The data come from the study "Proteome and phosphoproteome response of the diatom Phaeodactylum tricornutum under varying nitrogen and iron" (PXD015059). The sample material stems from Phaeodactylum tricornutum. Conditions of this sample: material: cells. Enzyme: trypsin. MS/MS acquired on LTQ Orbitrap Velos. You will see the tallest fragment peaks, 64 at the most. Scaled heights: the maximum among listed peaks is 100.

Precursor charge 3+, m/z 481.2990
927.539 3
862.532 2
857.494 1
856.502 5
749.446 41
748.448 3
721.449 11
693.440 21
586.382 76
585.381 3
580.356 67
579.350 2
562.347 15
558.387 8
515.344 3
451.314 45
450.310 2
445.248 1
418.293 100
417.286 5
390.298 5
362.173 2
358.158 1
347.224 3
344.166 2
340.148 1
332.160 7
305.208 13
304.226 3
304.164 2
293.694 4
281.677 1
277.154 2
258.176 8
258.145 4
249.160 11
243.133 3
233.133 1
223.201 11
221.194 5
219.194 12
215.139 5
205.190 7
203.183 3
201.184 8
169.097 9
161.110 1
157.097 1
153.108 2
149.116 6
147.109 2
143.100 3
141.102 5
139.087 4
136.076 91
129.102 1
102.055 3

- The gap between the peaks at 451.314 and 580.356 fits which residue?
  It works out to 129.042, which fits glutamate (E) (residue mass 129.043).

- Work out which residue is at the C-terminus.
  K, lysine.

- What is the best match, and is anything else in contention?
  (+304.21)-LPAYIEK(+304.21), almost certain

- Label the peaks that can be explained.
  102.055,imm(E)
136.076,imm(Y)
141.102,internal-PA-CO
169.097,internal-PA
215.139,internal-IE-CO
243.133,internal-IE
249.160,internal-YI-CO
277.154,internal-YI
281.677,y2-H2O 2+
305.208,tag ion
332.160,internal-PAY
347.224,y3 2+
390.298,a1
418.293,b1
451.314,y1
515.344,b2
558.387,a3
562.347,y2-H2O
580.356,y2
586.382,b3
693.440,y3
721.449,a4
749.446,b4
856.502,y4
862.532,b5
927.539,y5